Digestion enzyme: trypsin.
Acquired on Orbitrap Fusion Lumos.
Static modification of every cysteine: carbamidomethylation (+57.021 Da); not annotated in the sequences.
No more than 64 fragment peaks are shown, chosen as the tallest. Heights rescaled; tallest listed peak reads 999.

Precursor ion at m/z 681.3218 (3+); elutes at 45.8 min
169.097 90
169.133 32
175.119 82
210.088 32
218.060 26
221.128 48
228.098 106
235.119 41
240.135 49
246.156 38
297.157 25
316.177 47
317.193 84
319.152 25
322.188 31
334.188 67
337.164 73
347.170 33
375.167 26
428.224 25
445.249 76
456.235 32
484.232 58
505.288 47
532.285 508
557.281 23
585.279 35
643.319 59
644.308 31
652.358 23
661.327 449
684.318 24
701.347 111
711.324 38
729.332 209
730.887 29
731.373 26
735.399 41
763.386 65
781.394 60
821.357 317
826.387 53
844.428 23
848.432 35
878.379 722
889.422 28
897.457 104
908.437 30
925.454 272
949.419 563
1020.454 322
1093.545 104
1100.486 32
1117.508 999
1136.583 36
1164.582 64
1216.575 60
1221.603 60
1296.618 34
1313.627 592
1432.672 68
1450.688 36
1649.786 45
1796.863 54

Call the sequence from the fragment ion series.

Taking the precursor at m/z 681.3218 with its charge of 3+, we get a neutral mass of 2040.944 Da.

The y ions, taken from the C-terminus, build up from water plus a proton (19.018):
y1 175.119: +156.101 = R
y2 246.156: +71.037 = A
y3 317.193: +71.037 = A
y4 445.249: +128.056 = Q
y5 532.285: +87.036 = S
y6 661.327: +129.042 = E
y7 821.357: +160.030 = C(+57.02)
y8 878.379: +57.022 = G
y9 949.419: +71.040 = A
y10 1020.454: +71.035 = A
y11 1117.508: +97.054 = P
y12 1216.575: +99.067 = V
y13 1313.627: +97.052 = P
y14 1450.688: +137.061 = H
y16 1649.786: +199.098 = a gap that could be A + Q
y17 1796.863: +147.077 = F
Difference between MH+ and the last y ion: 245.09 = a gap that could be M + N

b ions: N-terminus first, starting mass one proton (1.007):
b 729.332: +728.325 = a gap that this step does not resolve
b 826.387: +97.055 = P
b 925.454: +99.067 = V
b 1093.545: +168.091 = a gap that could be A + P
b 1164.582: +71.037 = A
b 1221.603: +57.021 = G

Sequence with mass gaps: (245.09 Da)F(199.098 Da)HPVPAAGCESQAAR.

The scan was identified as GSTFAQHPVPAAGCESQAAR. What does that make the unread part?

The gap of 245.09 is GST, calculated 245.101.
The gap of 199.098 is AQ, calculated 199.096.
Peptide mass: 2040.944 Da (calculated).

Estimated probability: 0.99
Marked peaks:
1117.508,y11+
878.379,y8+
1313.627,y13+
949.419,y9+
532.285,y5+
661.327,y6+
1020.454,y10+
821.357,y7+
925.454,b9+
729.332,b7+
228.098,b3-H2O+
1093.545,b11+
897.457,a9+
169.097,int PA
317.193,y3+
175.119,y1+
445.249,y4+
337.164,int AQH
1432.672,y14-H2O+
334.188,int HPV
1164.582,b12+
1216.575,y12+
1221.603,b13+
643.319,y6-H2O+
484.232,int FAQH
1796.863,y17+
826.387,b8+
240.135,int PAA
1649.786,y16+
235.119,int HP
246.156,y2+
711.324,b7-H2O+
1136.583,a12+
1450.688,y14+
347.170,int FAQ
1100.486,y11-NH3+
218.060,int GC
375.167,b4-H2O+
428.224,y4-NH3+
297.157,int PAAG